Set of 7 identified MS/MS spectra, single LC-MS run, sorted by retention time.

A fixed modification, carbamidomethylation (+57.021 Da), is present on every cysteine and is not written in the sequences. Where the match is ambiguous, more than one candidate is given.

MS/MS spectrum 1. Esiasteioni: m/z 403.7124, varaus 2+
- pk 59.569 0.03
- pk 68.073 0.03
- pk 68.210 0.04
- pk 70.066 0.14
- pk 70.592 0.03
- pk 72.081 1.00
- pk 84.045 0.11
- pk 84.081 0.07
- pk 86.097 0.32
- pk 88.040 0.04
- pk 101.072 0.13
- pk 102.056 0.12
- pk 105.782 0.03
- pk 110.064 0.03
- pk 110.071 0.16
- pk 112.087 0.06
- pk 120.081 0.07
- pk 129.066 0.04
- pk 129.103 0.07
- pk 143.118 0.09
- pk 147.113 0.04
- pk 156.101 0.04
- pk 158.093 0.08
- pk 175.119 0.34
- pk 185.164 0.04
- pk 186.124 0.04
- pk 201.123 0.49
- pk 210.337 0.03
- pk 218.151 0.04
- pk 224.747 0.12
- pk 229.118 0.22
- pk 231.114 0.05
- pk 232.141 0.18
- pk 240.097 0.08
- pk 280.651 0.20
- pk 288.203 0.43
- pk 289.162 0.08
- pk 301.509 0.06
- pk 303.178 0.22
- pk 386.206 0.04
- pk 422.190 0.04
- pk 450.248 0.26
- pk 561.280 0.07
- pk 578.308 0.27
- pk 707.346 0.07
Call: VEQFAGR
Chance of being right: 0.99
Next best: none in contention
Precursor error: +2.5 ppm
Fragment ions: 72.08 V immonium, 201.12 a(2), 175.12 y(1), 578.31 y(5), 450.25 y(4), 303.18 y(3), 229.12 b(2), 232.14 y(2), 101.07 Q immonium, 102.06 E immonium, 84.05 E-H2O immonium, 158.09 y(1)-NH3, 561.28 y(5)-NH3, 707.35 y(6), 120.08 F immonium, 112.09 R-NH3 immonium, 129.07 internal AG

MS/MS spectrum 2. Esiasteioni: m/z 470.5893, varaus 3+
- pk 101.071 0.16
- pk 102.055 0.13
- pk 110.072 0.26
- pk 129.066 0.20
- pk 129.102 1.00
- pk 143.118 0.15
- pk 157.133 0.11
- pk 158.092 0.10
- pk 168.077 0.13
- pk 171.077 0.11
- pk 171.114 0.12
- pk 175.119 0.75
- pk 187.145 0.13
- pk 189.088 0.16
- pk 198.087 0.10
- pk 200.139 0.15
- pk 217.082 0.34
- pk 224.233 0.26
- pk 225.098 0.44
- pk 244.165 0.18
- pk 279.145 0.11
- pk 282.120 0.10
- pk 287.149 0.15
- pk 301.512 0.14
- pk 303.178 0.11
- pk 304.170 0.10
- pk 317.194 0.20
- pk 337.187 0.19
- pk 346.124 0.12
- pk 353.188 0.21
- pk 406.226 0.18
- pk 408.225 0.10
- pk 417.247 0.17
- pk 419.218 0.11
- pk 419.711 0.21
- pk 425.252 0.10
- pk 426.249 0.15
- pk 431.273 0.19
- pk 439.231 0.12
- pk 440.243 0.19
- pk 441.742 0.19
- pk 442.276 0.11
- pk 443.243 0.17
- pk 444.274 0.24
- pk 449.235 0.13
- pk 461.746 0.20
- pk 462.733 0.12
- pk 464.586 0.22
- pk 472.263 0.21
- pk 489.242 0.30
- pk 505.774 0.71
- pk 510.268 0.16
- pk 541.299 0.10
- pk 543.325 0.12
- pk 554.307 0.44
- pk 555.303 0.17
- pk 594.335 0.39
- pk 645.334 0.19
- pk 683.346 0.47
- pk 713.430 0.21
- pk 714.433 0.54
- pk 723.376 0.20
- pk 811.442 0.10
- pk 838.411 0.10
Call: QGTIGAAKEHLER
Chance of being right: 0.99
Next best: none in contention
Precursor error: +2.7 ppm
Fragment ions: 175.12 y(1), 505.77 y(9)++, 683.35 y(5), 554.31 y(4), 110.07 H immonium, 464.59 parent-H2O+++, 441.74 y(7)++, 406.23 y(6)++, 417.25 y(3), 101.07 a(1), 510.27 b(6)-H2O, 168.08 b(2)-H2O, 102.06 E immonium, 439.23 b(5)-H2O, 811.44 y(6), 158.09 a(2)

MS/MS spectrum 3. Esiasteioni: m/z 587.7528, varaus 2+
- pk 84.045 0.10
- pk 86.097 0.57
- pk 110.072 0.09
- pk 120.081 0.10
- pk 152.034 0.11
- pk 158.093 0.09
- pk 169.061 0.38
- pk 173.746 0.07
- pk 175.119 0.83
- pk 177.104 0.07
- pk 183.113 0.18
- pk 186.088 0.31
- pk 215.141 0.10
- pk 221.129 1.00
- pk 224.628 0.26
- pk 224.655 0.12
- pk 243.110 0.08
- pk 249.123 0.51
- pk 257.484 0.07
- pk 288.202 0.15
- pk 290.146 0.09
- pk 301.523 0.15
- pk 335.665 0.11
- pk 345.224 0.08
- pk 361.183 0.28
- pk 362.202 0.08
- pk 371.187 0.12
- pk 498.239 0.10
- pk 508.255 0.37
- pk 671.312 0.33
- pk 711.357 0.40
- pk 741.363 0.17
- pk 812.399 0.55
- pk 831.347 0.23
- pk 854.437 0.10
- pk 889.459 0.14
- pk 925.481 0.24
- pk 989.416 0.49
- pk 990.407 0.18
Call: GQGTCYFADR
Chance of being right: 0.99
Next best: none in contention
Precursor error: +3.2 ppm
Fragment ions: 175.12 y(1), 989.42 y(8), 169.06 b(2)-NH3, 508.26 y(4), 671.31 y(5), 186.09 b(2), 361.18 y(3), 831.35 y(6), 120.08 F immonium, 84.05 Q-NH3 immonium, 158.09 a(2), 290.15 y(2), 243.11 b(3)

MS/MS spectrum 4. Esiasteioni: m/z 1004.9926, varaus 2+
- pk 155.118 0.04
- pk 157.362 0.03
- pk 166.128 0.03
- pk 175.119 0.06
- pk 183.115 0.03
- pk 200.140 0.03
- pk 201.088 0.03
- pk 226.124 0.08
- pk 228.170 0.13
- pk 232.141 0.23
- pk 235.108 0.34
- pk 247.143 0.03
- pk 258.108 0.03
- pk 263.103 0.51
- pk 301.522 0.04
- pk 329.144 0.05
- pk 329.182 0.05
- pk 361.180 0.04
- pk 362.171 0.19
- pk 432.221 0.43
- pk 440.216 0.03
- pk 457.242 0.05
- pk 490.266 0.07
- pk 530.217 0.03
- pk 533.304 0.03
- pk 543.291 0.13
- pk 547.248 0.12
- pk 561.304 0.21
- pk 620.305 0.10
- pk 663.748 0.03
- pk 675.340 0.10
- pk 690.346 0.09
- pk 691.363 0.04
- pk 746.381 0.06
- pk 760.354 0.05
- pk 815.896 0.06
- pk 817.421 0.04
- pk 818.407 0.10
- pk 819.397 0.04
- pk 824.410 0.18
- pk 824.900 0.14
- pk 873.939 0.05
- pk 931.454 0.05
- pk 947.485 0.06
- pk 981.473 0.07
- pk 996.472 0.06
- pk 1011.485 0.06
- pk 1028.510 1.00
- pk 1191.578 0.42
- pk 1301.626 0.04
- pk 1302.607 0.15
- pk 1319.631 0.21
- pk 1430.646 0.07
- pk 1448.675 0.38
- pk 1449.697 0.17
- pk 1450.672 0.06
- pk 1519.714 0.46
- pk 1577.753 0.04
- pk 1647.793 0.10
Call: DFVKAEQYPNAAKDAEGR
Chance of being right: 0.99
Next best: none in contention
Precursor error: +2.8 ppm
Fragment ions: 1028.51 y(10), 263.10 b(2), 1519.71 y(14), 432.22 y(4), 1191.58 y(11), 1448.68 y(13), 235.11 a(2), 232.14 y(2), 561.30 b(5), 1319.63 y(12), 362.17 b(3), 824.41 y(15)++, 1302.61 y(12)-NH3, 824.90 b(15)++, 228.17 internal VK, 543.29 b(5)-H2O, 547.25 y(5), 818.41 b(7), 1647.79 y(15), 675.34 y(6), 690.35 b(6), 1430.65 y(13)-H2O, 981.47 b(8), 490.27 b(4), 746.38 y(7), 1011.49 y(10)-NH3, 175.12 y(1), 996.47 parent-NH3++, 947.49 y(17)++, 815.90 b(15)-H2O++, 457.24 internal KAEQ, 329.18 internal KAE, 760.35 y(14)++, 931.45 y(9), 329.14 internal AEQ, 873.94 y(16)++, 817.42 y(8), 361.18 y(3), 1577.75 b(14), 1301.63 y(12)-H2O, 200.14 internal KA, 530.22 y(5)-NH3, 201.09 internal AE, 247.14 internal FV, 258.11 internal EQ

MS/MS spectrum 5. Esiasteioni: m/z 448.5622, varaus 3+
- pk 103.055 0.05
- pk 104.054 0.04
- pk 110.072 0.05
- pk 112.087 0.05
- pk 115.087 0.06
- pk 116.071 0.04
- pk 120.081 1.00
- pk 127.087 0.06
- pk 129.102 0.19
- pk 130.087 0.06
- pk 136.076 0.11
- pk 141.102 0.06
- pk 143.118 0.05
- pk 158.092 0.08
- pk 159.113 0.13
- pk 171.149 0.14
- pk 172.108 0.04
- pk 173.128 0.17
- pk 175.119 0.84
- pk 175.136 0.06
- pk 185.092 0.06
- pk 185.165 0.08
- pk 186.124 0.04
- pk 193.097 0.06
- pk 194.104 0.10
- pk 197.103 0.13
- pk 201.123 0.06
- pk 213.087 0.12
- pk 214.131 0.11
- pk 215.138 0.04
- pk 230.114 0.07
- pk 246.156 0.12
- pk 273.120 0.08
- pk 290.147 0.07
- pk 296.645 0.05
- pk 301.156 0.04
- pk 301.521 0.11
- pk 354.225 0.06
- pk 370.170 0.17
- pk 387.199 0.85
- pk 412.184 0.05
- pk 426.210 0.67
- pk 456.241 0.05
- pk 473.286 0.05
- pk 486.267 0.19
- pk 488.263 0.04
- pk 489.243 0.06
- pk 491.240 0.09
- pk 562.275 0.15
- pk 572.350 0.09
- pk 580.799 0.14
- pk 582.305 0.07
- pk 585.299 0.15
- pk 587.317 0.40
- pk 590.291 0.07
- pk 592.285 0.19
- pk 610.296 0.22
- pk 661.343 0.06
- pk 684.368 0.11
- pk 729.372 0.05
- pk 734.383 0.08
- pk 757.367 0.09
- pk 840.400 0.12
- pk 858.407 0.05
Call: GRPDPSFTVPDR
Chance of being right: 0.99
Next best: none in contention
Precursor error: +1.3 ppm
Fragment ions: 120.08 F immonium, 387.20 y(3), 175.12 y(1), 426.21 b(4), 587.32 y(5), 610.30 b(6), 486.27 y(4), 592.29 b(6)-H2O, 370.17 y(3)-NH3, 173.13 internal TV-CO, 197.10 b(2)-NH3, 213.09 internal PD, 840.40 b(8)-H2O, 214.13 b(2), 194.10 y(3)++, 757.37 b(7), 734.38 y(6), 158.09 y(1)-NH3, 273.12 y(2)-NH3, 290.15 y(2), 201.12 internal TV, 185.09 internal PS, 112.09 R-NH3 immonium, 858.41 b(8), 296.65 b(6)-H2O++, 729.37 a(7)

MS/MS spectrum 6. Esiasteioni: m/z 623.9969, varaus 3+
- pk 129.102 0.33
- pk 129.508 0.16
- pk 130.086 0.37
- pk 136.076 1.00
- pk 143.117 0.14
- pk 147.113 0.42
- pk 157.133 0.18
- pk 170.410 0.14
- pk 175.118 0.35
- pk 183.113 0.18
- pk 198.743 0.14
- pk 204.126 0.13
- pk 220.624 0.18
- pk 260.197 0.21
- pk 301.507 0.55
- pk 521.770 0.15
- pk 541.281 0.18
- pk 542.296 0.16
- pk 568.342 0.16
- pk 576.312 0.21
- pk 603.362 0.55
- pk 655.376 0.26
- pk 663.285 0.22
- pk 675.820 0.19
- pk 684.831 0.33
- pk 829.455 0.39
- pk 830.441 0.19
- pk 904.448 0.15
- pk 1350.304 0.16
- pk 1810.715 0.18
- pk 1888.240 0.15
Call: VRAYLPEHDTEGLEIK
Chance of being right: 0.90
Next best: none in contention
Precursor error: +3.0 ppm
Fragment ions: 136.08 Y immonium, 603.36 b(5), 147.11 y(1), 829.46 b(7), 130.09 y(1)-NH3, 129.10 y(1)-H2O, 684.83 b(12)++, 260.20 y(2), 675.82 b(12)-H2O++, 541.28 b(9)++

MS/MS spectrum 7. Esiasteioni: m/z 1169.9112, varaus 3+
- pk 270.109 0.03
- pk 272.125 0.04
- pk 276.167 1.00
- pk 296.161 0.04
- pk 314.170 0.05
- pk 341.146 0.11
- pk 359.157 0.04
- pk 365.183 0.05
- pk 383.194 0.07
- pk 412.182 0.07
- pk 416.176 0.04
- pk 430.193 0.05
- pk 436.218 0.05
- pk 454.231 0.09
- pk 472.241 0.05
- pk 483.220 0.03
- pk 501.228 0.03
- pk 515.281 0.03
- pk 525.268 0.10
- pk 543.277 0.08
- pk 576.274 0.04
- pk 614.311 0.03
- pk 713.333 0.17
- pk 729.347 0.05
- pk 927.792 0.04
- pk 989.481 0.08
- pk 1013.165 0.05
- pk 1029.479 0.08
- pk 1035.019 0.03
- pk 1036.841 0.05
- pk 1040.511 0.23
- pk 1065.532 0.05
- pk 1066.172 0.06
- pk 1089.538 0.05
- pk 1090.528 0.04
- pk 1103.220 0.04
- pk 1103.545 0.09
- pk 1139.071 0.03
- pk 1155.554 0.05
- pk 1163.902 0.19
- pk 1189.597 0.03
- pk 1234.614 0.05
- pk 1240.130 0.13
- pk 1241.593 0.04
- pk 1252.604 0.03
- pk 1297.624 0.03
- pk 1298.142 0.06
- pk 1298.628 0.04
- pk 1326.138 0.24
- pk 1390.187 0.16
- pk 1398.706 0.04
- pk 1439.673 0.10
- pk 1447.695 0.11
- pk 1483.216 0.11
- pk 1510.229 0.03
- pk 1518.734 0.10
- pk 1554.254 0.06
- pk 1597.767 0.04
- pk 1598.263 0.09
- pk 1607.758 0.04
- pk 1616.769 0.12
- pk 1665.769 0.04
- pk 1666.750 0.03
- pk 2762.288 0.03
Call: EALSAAADKGDTTVTVGVRPEHFDVVEHGAGDTR
Chance of being right: 0.99
Next best: none in contention
Precursor error: +2.6 ppm
Fragment ions: 276.17 y(2), 1326.14 y(25)++, 1040.51 y(10), 1163.90 parent-H2O+++, 713.33 y(7), 1390.19 y(26)++, 1240.13 y(23)++, 1616.77 b(32)++, 1483.22 y(28)++, 1447.70 y(27)++, 1518.73 y(29)++, 525.27 b(6)-H2O, 1439.67 y(13), 454.23 b(5)-H2O, 1598.26 y(31)++ iso1, 1103.55 b(22)++, 1029.48 b(11), 989.48 y(18)++, 543.28 b(6), 383.19 b(4)-H2O, 1554.25 y(30)++, 1234.61 b(24)++, 1089.54 y(20)++, 314.17 b(3), 1155.55 y(11), 472.24 b(5), 729.35 b(8), 1607.76 b(32)-H2O++, 416.18 internal DKGD, 1665.77 y(15), 1597.77 y(31)++, 576.27 y(6), 296.16 b(3)-H2O, 1103.22 y(32)+++, 614.31 b(7), 1510.23 y(29)-NH3++, 1139.07 y(21)++, 1035.02 b(21)++, 1297.62 y(24)++, 515.28 a(6), 1189.60 y(22)++

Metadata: The material is from Streptomyces peucetius subsp. caesius. The protease here was trypsin. Fragmentation by HCD; spectra measured on Q Exactive HF.